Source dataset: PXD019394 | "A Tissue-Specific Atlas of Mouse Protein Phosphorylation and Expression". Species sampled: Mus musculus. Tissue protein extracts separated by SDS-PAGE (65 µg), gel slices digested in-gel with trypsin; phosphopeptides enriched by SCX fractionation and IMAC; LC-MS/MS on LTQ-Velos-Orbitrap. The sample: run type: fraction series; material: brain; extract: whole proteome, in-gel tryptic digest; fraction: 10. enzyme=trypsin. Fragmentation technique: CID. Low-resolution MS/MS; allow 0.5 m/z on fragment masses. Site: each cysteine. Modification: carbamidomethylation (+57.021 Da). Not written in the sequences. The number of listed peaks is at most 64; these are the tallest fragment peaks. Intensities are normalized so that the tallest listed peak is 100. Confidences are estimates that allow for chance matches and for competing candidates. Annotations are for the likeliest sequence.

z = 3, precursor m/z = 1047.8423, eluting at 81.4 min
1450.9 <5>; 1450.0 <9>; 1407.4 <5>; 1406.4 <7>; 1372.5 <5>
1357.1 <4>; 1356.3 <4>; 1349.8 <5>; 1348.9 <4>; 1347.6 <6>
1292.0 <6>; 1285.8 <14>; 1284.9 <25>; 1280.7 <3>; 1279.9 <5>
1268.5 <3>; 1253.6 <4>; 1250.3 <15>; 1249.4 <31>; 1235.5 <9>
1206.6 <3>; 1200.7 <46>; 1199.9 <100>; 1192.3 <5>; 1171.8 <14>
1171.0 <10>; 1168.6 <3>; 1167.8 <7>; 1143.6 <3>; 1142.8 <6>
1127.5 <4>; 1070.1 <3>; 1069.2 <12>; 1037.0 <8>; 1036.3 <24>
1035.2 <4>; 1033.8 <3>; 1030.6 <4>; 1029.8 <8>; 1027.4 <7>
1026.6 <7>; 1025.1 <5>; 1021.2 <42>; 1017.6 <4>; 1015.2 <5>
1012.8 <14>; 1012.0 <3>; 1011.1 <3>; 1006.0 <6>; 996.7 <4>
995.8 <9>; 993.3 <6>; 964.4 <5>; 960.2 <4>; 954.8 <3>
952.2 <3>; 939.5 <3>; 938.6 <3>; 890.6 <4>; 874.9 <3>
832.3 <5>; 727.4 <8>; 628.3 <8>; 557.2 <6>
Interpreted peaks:
y16++	995.8
y17++	1069.2
y19++	1171.0
y20++	1199.9
y21++	1249.4
y22++	1284.9
y24++	1406.4
y25++	1450.0
b6-NH3	628.3
Assignment: QDSNEAVGGFFSQIGQLYM[+15.9949]VHHLWAYK [90%]
PTMs: oxidation on M19 | Calculated monoisotopic mass: 3140.4814 Da | Explained intensity: 35% | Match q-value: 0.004 | Protein: Glioblastoma amplified sequence (Nipsnap2, Q7TMG8) | Position in protein: 209-235 | Taxon: Mus musculus | Precursor neutral mass: 3140.505 Da | Order not shown by the fragments: Q1-D2, N4-E5, G9-F10, S12-K27